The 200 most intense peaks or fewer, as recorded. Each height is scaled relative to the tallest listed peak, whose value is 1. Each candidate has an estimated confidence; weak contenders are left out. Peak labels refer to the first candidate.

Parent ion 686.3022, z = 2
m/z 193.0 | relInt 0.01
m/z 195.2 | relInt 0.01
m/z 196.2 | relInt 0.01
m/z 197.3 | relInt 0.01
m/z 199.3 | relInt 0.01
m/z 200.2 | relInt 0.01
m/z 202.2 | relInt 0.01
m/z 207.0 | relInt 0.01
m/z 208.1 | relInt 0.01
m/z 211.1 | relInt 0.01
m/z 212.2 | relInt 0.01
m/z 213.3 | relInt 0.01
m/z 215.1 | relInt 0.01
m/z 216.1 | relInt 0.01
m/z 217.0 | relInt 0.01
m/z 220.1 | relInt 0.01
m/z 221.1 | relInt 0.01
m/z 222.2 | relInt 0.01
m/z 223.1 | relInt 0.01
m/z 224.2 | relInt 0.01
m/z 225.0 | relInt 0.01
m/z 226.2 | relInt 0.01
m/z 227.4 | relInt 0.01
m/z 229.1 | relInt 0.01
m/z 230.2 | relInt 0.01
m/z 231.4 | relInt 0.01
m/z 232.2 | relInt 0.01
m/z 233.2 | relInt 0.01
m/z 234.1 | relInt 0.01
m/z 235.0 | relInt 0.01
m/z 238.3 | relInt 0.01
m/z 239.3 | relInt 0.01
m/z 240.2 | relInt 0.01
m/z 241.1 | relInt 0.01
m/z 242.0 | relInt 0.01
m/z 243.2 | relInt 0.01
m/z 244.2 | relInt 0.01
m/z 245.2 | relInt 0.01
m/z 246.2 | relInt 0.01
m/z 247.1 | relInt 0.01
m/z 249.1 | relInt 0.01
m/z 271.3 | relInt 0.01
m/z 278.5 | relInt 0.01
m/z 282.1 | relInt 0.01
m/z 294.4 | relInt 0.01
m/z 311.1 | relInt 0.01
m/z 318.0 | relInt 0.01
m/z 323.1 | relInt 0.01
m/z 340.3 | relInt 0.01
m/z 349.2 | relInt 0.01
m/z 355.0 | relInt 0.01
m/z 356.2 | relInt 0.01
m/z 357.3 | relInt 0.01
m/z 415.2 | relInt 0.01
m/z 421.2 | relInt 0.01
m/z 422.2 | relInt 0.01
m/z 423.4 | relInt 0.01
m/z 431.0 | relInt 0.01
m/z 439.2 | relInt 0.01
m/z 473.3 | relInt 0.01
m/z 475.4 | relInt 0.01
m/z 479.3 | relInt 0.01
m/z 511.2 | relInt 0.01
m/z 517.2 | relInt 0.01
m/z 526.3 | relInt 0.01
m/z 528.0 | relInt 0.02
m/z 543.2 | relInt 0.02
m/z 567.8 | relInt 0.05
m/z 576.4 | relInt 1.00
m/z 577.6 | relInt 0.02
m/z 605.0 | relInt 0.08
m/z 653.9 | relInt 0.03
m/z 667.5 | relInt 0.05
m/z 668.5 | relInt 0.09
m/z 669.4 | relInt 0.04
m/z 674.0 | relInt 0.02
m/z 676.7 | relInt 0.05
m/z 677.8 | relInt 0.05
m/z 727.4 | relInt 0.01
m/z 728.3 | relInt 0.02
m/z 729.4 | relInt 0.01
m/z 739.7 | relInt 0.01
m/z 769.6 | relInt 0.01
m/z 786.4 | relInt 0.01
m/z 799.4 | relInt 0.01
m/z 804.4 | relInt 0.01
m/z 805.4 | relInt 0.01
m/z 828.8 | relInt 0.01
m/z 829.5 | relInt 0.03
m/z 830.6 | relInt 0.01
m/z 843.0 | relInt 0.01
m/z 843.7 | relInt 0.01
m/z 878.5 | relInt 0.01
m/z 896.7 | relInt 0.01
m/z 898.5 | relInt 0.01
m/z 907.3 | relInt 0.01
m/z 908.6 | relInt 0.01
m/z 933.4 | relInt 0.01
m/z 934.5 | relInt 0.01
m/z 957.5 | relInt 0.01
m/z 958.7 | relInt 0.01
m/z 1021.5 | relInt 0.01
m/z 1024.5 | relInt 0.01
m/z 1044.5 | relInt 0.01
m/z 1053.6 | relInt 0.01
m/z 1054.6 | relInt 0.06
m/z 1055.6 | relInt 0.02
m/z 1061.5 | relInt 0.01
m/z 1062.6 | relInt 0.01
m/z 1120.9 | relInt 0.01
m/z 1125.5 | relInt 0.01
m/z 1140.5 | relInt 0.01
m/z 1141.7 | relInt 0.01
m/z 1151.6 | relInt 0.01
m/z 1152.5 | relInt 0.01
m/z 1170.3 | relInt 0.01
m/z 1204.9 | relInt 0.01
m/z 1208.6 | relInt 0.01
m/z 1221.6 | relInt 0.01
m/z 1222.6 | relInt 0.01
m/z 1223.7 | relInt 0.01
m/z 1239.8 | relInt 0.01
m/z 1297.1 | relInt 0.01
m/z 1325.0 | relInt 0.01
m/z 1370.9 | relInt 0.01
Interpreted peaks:
* 829.5 = y6
* 1054.6 = y8
* 528.0 = y8++
* 576.4 = y9++
* 605.0 = y10++
* 830.6 = y6 13C
* 1055.6 = y8 13C
Proposed sequence: YGPPQTC(+57.02)EQC(+57.02)K(+4.03) (near certain, 99%)
Mods: carbamidomethylation on C7, carbamidomethylation on C10 and a SILAC label on K11; Molecular formula: C56H82[2H]4N16O20S2; Monoisotopic mass: 1370.5897 Da; Precursor mass error: +0.1 ppm; Share of listed intensity explained: 62%; Bonds covered: 4 of 10; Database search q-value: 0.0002; Source protein: Protein FAM76B (FAM76B, Q5HYJ3); Precursor neutral mass: 1370.590 Da

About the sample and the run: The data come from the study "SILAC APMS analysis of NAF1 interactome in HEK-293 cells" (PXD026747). Species of origin: Homo sapiens. Sample conditions: strain: Flp-In T-REx 293; material: cells; time: 3 h induction. Peptides were generated by digestion with trypsin. Source instrument: LTQ Orbitrap Elite. Fragment tolerance: 0.5 m/z.